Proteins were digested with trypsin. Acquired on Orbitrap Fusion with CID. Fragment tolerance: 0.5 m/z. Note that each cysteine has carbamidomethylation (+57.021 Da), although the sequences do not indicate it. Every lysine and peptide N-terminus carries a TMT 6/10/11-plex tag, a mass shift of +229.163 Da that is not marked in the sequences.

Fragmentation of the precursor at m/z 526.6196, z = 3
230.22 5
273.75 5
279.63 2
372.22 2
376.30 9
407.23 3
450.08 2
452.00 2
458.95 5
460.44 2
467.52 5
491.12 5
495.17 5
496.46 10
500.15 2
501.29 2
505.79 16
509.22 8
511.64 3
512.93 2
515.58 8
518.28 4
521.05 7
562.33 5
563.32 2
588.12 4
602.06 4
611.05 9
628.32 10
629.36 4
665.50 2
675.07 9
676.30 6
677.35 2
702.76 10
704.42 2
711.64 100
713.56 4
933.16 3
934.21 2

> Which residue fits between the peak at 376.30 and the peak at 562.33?
They sit 186.03 apart, and that matches tryptophan (W) (residue mass 186.08).

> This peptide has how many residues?
Residue count: 8.

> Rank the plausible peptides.
CRVPCNWK, 99%

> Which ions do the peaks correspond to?
- 376.30: y1
- 562.33: y2
- 467.52: y5²⁺
- 273.75: b2²⁺
- 452.00: b5²⁺
- 602.06: b7²⁺
- 628.32: b3-NH3
- 518.28: a2
- 563.32: y2 isotope
- 629.36: b3-NH3 isotope

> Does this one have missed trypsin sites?
Yes: after R2 (1 in all).

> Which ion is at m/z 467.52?
The signal at m/z 467.52 corresponds to y5²⁺, namely the last 5 residues (PCNWK), charge 2+.